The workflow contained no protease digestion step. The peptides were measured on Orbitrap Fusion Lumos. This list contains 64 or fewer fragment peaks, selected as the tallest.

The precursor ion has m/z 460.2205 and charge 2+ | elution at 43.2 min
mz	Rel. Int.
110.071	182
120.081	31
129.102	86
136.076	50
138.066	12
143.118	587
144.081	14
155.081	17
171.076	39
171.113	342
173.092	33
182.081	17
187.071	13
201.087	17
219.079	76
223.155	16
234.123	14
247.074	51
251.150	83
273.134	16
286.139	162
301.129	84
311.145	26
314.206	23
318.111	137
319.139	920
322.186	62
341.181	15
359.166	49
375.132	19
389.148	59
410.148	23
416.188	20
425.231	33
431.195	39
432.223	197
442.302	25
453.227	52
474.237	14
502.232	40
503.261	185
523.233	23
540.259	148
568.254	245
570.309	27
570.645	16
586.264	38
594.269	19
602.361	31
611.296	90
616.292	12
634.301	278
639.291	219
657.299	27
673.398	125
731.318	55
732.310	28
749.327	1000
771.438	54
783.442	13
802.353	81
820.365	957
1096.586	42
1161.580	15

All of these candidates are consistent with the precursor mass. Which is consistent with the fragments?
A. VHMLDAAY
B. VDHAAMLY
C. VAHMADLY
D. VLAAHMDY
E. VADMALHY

Best fit: E

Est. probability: 99%
Peak assignments: Imm-H 110.071, Imm-Y 136.076, a2+ 143.118, b2+ 171.113, y1+ 182.081, int. AD 187.071, int. DM-CO 219.079, int. LH-CO 223.155, int. DM 247.074, int. LH 251.150, b3+ 286.139, y2-H2O+ 301.129, int. ADM 318.111, y2+ 319.139, int. ALH 322.186, int. ADMA 389.148, int. DMAL 431.195, y3+ 432.223, int. MALH 453.227, y4+ 503.261, y5+ 634.301, y6-H2O+ 731.318, y6+ 749.327, y7-H2O+ 802.353, y7+ 820.365